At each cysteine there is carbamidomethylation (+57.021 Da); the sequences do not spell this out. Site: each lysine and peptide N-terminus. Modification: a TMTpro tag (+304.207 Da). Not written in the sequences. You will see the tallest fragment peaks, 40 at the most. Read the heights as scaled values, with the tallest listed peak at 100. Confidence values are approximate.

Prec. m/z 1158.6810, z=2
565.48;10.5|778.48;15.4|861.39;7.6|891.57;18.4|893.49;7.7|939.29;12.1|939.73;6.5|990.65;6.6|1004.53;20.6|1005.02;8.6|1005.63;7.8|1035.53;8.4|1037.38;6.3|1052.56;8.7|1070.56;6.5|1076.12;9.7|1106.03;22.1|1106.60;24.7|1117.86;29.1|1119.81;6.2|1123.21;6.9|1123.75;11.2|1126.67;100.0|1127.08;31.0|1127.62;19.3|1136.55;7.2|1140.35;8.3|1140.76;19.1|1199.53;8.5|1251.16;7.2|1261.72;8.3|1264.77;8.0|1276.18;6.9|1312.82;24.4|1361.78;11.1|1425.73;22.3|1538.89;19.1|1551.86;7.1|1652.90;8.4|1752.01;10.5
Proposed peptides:
- VTTAM[Oxidation]DLFLLLNVGGK	secure
Calculated mass: 2315.3420 Da; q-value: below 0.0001; Taxon: Streptomyces formicae; Order not fixed by the main ion series: V1-D6, G14-K16
Fragment matches:
ion	m/z
y3	565.48
y5	778.48
y6	891.57
y7	1004.53
y8	1117.86
y9	1264.77
b6	939.29
b7	1052.56
b8	1199.53
b9	1312.82
b10	1425.73
b11	1538.89
b12	1652.90
b13	1752.01

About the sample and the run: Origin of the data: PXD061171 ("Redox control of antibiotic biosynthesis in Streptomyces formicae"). Taxon: Streptomyces formicae. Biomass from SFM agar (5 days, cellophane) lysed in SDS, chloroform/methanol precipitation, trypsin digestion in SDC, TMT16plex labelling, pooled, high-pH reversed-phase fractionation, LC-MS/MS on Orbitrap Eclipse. Digestion: trypsin. Spectra were acquired by CID fragmentation; the instrument was Orbitrap Eclipse. Fragments were measured at unit resolution, so match them within 0.5 m/z.